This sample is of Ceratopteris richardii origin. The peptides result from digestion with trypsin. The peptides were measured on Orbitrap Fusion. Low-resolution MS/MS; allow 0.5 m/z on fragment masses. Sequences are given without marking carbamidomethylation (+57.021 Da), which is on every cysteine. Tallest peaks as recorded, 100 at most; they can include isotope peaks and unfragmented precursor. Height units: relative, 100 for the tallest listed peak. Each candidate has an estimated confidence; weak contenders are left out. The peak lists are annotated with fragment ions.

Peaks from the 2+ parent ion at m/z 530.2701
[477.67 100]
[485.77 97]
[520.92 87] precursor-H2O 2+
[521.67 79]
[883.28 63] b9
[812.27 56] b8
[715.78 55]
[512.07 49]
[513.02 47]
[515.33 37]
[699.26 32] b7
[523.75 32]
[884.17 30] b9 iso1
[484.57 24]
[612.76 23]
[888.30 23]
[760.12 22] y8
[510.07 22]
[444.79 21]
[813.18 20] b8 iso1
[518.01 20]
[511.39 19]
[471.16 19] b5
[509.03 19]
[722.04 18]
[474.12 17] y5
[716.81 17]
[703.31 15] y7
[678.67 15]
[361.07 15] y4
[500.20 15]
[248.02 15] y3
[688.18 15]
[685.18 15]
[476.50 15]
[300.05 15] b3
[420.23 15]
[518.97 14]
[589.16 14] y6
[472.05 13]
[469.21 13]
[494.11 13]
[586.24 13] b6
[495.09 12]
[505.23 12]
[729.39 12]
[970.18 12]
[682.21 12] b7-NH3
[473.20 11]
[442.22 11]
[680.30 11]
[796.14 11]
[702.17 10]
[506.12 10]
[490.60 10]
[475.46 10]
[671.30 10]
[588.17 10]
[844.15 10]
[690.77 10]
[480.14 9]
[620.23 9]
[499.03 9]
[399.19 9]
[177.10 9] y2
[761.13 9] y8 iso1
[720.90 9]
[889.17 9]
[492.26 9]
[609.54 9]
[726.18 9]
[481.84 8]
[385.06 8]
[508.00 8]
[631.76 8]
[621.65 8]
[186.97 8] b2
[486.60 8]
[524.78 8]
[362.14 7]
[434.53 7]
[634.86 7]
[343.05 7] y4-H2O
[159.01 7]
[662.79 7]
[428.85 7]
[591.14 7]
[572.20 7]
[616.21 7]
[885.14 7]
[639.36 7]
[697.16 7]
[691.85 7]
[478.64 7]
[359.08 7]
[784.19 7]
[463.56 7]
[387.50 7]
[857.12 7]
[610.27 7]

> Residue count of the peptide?
Residue count: 11.

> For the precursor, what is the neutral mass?
Neutral mass = 2 × (m/z − 1.00728) = 1058.526 Da.

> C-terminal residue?
Alanine, symbol A.

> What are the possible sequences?
DAIGNDIIASA (secure)

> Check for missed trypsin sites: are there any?
It has none.

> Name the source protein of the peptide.
plastoquinol--plastocyanin reductase (KP509_17G073200, A0A8T2SX96), residues 110 to 120.

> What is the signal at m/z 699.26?
The ion observed at m/z 699.26 is b7. It represents the first 7 residues (DAIGNDI), charge 1+.